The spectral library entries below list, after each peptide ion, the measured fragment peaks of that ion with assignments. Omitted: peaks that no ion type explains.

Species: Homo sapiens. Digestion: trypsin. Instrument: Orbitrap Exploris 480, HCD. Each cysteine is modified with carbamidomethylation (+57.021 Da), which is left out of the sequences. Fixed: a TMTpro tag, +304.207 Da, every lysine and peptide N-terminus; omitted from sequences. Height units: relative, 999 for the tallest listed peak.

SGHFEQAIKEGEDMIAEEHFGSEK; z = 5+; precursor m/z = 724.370
- 110.071  999 [imm H]
- 120.081  511 [imm F]
- 201.087  37 [internal-AE]
- 257.140  47 [internal-HF-CO]
- 258.109  36 [internal-EQ]
- 267.108  52 [internal-EH]
- 277.118  42 [internal-FE]
- 285.134  54 [internal-HF]
- 293.667  500 [b(3)++]
- 302.098  35 [internal-GED]
- 305.215  130 [whole tag]
- 367.201  194 [b(4)++]
- 392.247  55 [b(1)+]
- 405.177  40 [internal-FEQ]
- 431.723  271 [b(5)++]
- 449.268  282 [b(2)+]
- 451.320  334 [y(1)+]
- 495.752  338 [b(6)++]
- 504.775  88 [y(6)++]
- 531.271  272 [b(7)++]
- 536.311  83 [b(9)+++]
- 558.332  123 [a(3)+]
- 562.352  50 [y(2)-H2O+]
- 579.329  42 [b(10)+++]
- 580.363  103 [y(2)+]
- 586.327  368 [b(3)+]
- 587.812  58 [b(8)++]
- 667.395  100 [y(3)+]
- 669.337  41 [y(9)++]
- 679.690  210 [b(13)+++]
- 733.396  56 [b(4)+]
- 862.437  72 [b(5)+]
- 871.485  292 [y(5)+]
- 1008.547  68 [y(6)+]
Confidence: firm

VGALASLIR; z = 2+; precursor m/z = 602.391
- 112.087  81 [imm R-NH3]
- 158.092  161 [y(1)-NH3+]
- 175.119  999 [y(1)+]
- 242.150  104 [internal-GAL]
- 271.176  157 [y(2)-NH3+]
- 288.203  86 [y(2)+]
- 305.214  431 [whole tag]
- 376.285  142 [a(1)+]
- 404.283  202 [b(1)+]
- 461.305  120 [b(2)+]
- 532.342  308 [b(3)+]
- 617.430  82 [a(4)+]
- 645.425  727 [b(4)+]
- 716.463  661 [b(5)+]
- 785.484  163 [b(6)-H2O+]
- 800.499  304 [y(8)+]
- 803.495  261 [b(6)+]
Confidence: firm

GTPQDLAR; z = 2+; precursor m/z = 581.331
- 112.087  67 [imm R-NH3]
- 157.108  27 [y(1)-H2O+]
- 158.092  136 [y(1)-NH3+]
- 175.119  671 [y(1)+]
- 229.129  99 [y(2)-NH3+]
- 246.156  86 [y(2)+]
- 305.214  30 [whole tag]
- 341.145  349 [internal-PQD]
- 342.213  48 [y(3)-NH3+]
- 359.240  999 [y(3)+]
- 362.235  85 [b(1)+]
- 435.288  80 [a(2)+]
- 442.192  26 [internal-TPQD]
- 454.229  105 [internal-PQDL]
- 457.240  62 [y(4)-NH3+]
- 463.283  384 [b(2)+]
- 474.266  73 [y(4)+]
- 525.266  53 [internal-PQDLA]
- 682.351  129 [y(6)-NH3+]
- 688.394  48 [b(4)+]
- 699.378  193 [y(6)+]
- 786.392  28 [b(5)-NH3+]
- 800.426  30 [y(7)+]
- 803.421  376 [b(5)+]
- 916.507  51 [b(6)+]
Confidence: firm

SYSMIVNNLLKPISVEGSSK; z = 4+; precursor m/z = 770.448
- 159.113  42 [internal-SV-CO]
- 183.149  142 [internal-PI-CO]
- 187.108  34 [internal-SV]
- 211.144  62 [internal-PI]
- 214.119  78 [internal-VN]
- 229.093  134 [internal-NN]
- 280.166  67 [internal-PIS-H2O]
- 298.176  67 [internal-PIS]
- 305.215  364 [whole tag]
- 328.162  53 [internal-VNN]
- 342.177  62 [internal-NNL]
- 392.247  60 [b(1)+]
- 451.320  255 [y(1)+]
- 538.352  197 [y(2)+]
- 546.394  209 [internal-LK]
- 555.310  86 [b(2)+]
- 624.332  127 [b(3)-H2O+]
- 625.384  123 [y(3)+]
- 642.342  385 [b(3)+]
- 643.446  38 [internal-LKP]
- 659.478  61 [internal-LLK]
- 682.406  347 [y(4)+]
- 745.388  99 [a(4)+]
- 755.372  105 [b(4)-H2O+]
- 773.383  999 [b(4)+]
- 793.438  47 [y(5)-H2O+]
- 811.447  180 [y(5)+]
- 820.498  133 [y(10)++]
- 858.471  59 [a(5)+]
- 877.040  116 [y(11)++]
- 886.467  656 [b(5)+]
- 910.517  63 [y(6)+]
- 936.551  79 [b(11)++]
- 985.536  205 [b(6)+]
- 997.547  131 [y(7)+]
- 1099.580  67 [b(7)+]
- 1207.687  265 [y(9)+]
- 1213.622  61 [b(8)+]
Confidence: firm